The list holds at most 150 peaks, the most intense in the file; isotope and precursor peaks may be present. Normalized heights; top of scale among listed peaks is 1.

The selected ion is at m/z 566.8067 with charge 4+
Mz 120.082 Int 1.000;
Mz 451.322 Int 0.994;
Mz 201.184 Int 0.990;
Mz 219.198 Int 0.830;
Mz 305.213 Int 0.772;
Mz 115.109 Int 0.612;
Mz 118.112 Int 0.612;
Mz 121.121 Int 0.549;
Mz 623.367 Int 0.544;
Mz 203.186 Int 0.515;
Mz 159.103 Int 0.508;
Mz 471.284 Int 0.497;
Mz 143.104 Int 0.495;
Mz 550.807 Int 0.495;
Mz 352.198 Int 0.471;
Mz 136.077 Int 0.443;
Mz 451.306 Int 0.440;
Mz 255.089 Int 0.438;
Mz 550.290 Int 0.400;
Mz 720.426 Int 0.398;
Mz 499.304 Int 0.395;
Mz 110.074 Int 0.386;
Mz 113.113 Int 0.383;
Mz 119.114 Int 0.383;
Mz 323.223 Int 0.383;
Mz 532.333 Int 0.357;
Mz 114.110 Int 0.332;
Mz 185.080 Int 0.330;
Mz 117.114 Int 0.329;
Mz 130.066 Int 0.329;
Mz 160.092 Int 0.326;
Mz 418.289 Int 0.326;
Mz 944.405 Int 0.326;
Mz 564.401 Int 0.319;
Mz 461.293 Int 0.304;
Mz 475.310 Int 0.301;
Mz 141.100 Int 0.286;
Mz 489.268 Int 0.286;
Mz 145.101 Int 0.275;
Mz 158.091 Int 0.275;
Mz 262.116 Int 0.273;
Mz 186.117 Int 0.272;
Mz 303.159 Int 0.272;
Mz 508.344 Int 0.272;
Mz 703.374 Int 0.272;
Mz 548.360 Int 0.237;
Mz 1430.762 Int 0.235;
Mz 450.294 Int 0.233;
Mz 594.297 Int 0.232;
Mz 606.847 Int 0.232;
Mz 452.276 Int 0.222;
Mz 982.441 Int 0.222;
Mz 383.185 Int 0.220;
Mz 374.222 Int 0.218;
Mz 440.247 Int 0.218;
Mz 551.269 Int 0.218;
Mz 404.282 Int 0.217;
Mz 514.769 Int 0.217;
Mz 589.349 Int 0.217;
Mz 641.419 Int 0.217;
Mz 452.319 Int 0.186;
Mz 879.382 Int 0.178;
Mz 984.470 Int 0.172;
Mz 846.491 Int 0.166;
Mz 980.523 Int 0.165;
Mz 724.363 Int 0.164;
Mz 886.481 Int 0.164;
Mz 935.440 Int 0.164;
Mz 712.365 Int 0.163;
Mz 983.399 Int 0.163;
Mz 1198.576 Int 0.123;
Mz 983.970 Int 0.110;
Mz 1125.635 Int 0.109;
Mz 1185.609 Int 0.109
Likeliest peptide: [iTRAQ8plex]-GHFGPIN[Deamidated]ALAFNPDGK[iTRAQ8plex]
ID confidence: 90%
Modifications: an iTRAQ 8-plex tag on the N-terminus, deamidation on N7 and an iTRAQ 8-plex tag on K16
Formula: C90[13C]14H158N26[15N]2O28
Calculated mass: 2263.2211 Da
Mass error: -10.3 ppm
Interpreted peaks: y1 = 451.322; y2 = 508.344; y3 = 623.367; y4 = 720.426; b2 = 499.304; b4 = 703.374; b4++ = 352.198; b7++ = 514.769; b8++ = 550.290; b9++ = 606.847; b11 = 1430.762; imm(H) = 110.074; whole tag = 305.213; reporter ion = 113.113; reporter ion = 114.110; reporter ion = 115.109; reporter ion = 117.114; reporter ion = 118.112; reporter ion = 119.114; reporter ion = 121.121

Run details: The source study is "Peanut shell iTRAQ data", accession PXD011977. Sample from Arachis hypogaea. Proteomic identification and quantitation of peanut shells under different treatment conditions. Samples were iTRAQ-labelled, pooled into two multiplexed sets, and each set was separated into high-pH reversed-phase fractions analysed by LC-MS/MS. Proteins were digested with trypsin. Acquired on TripleTOF 5600.